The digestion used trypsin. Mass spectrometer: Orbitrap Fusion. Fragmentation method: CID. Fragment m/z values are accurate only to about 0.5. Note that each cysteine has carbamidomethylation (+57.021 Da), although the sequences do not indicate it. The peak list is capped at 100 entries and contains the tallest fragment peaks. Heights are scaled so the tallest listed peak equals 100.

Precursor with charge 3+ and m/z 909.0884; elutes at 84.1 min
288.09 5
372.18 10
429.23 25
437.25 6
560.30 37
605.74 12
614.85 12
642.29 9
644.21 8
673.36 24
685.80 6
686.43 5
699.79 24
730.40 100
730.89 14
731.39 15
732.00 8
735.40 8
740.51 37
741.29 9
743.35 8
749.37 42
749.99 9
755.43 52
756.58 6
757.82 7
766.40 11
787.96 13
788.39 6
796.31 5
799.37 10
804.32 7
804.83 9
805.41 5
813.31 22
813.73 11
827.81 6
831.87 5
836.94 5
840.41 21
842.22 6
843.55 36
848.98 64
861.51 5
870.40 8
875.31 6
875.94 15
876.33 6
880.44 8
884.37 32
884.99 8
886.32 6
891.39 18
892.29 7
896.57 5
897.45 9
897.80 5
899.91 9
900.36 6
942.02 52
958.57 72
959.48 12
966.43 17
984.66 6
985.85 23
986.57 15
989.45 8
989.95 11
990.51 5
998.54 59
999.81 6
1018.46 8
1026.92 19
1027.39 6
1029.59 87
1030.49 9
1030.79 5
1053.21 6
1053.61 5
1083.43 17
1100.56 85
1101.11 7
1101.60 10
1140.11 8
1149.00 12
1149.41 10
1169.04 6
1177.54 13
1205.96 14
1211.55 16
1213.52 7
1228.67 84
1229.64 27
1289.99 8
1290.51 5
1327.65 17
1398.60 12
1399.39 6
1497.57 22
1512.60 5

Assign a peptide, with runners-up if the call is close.
IHWTGCPNSCGQVQAADIGLMGGPAK (99%)

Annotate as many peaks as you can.
372.18 -> y4+, 429.23 -> y5+, 560.30 -> y6+, 673.36 -> y7+, 730.40 -> y8+, 843.55 -> y9+, 958.57 -> y10+, 1029.59 -> y11+, 1100.56 -> y12+, 1228.67 -> y13+, 614.85 -> y13++, 1327.65 -> y14+, 836.94 -> y17++, 880.44 -> y18++, 985.85 -> y20++, 437.25 -> b3+, 755.43 -> b6+, 966.43 -> b8+, 1053.61 -> b9+, 1213.52 -> b10+, 1398.60 -> b12+, 699.79 -> b12++, 1497.57 -> b13+, 749.37 -> b13++, 813.31 -> b14++, 848.98 -> b15++, 884.37 -> b16++, 942.02 -> b17++, 998.54 -> b18++, 1026.92 -> b19++, 1083.43 -> b20++, 1149.00 -> b21++, 1177.54 -> b22++, 1205.96 -> b23++, 740.51 -> b13-H2O++, 804.32 -> b14-H2O++, 989.45 -> b18-H2O++, 1140.11 -> b21-H2O++, 756.58 -> b6+ M+1, 959.48 -> y10+ M+1, 1030.49 -> y11+ M+1, 1229.64 -> y13+ M+1